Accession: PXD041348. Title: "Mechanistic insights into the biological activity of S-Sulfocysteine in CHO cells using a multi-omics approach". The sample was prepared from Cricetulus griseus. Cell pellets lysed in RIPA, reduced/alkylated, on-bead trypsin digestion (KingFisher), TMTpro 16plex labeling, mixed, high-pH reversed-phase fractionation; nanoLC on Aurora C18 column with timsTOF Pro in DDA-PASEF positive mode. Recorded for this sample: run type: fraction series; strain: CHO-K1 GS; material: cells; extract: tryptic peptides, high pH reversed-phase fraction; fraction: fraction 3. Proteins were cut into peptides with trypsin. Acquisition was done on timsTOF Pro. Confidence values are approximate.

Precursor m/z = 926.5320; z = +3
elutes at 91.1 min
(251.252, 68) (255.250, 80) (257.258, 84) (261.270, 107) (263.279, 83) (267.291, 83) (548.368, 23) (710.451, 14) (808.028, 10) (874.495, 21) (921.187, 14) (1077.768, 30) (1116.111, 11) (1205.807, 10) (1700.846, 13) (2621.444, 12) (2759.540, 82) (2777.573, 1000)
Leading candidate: [+304.2071]-ELNNVC[+57.0215]EPVVNQPK[+304.2071]PK[+304.2071], 90%
Modifications: a TMTpro tag on the N-terminus, carbamidomethylation on C6, a TMTpro tag on K14 and a TMTpro tag on K16; Calculated mass: 2776.5727 Da; Neutral mass: 2776.574 Da; Residues the ladder does not order: E1-L2, N3-V5, C6-E7, P8-N11, P13-K14, P15-K16
Ion assignments:
y_2	548.368
y_5	1205.807
y_9 2+	808.028
y_14 2+	1116.111
b_5	874.495
b_12	1700.846
p	2777.573